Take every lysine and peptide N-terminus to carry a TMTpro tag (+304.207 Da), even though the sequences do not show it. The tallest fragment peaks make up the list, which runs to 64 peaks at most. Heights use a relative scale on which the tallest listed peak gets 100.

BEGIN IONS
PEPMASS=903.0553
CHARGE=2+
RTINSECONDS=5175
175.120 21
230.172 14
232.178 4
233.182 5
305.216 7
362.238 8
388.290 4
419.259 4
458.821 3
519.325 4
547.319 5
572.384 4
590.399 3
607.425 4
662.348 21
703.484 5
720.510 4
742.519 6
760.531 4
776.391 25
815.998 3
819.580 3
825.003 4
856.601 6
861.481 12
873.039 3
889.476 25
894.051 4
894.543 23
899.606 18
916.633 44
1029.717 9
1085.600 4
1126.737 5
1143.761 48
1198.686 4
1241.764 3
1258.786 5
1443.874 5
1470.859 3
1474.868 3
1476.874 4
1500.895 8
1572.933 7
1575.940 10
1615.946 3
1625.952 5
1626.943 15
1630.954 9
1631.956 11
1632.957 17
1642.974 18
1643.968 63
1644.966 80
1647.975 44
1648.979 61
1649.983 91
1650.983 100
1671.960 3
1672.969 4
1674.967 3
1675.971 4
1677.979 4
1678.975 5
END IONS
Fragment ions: 175.12 (y1) | 607.43 (y2) | 720.51 (y3) | 819.58 (y4) | 916.63 (y5) | 458.82 (y5 2+) | 1029.72 (y6) | 1143.76 (y7) | 572.38 (y7 2+) | 1258.79 (y8) | 1443.87 (y10) | 362.24 (b1) | 419.26 (b2) | 547.32 (b3) | 662.35 (b4) | 776.39 (b5) | 889.48 (b6) | 1085.60 (b8) | 1198.69 (b9) | 816.00 (b10 2+) | 590.40 (y2-NH3) | 703.48 (y3-NH3) | 899.61 (y5-NH3) | 1126.74 (y7-NH3) | 1241.76 (y8-NH3) | 519.33 (a3) | 861.48 (a6) | 894.05 (precursor-H2O 2+) | 894.54 (precursor-NH3 2+) | 742.52 (internal PVLK) | 305.22 (tag ion)
Suggested sequence: GGQDNIPVLKR
Estimated probability: 99%
Theoretical neutral mass: 1804.0816 Da
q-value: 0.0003
Protein: Sodium/potassium-transporting ATPase subunit alpha-3 (Atp1a3, Q6PIC6)
Neutral mass: 1804.096 Da
Stretches of unproven order: none

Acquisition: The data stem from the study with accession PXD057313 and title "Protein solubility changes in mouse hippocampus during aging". Taxonomy: Mus musculus. Experimental condition: run type: fraction series; material: hippocampus; fraction: 1. The protease here was trypsin. MS/MS on Orbitrap Exploris 480, fragmentation by HCD.